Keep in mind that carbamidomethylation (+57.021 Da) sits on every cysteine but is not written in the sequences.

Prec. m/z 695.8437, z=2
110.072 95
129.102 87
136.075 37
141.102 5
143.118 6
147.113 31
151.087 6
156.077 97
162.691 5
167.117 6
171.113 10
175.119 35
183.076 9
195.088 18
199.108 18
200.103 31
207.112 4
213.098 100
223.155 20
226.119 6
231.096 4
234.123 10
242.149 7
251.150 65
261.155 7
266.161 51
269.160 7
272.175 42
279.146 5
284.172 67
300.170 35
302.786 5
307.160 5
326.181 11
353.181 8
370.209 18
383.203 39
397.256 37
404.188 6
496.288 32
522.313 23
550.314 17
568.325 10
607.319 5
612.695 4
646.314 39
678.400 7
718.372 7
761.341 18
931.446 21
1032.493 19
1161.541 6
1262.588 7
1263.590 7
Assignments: y1 = 175.119; y3 = 404.188; y5 = 646.314; y6 = 761.341; y8 = 931.446; y9 = 1032.493; y10 = 1161.541; y11 = 1262.588; b6-NH3^2+ = 307.160; y11 13C = 1263.590
Putative IDs:
1) KTETGIDLENDR	0.90
Modifications: none
Molecular formula: C56H95N17O24
Mass error: -0.5 ppm
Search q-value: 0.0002
Protein's organism: Saccharomyces cerevisiae

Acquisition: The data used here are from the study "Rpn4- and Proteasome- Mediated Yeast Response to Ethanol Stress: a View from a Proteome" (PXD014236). organism=Saccharomyces cerevisiae. Experimental condition: medium: YPD. Proteins were proteolysed with trypsin. The spectra were recorded on Q Exactive HF.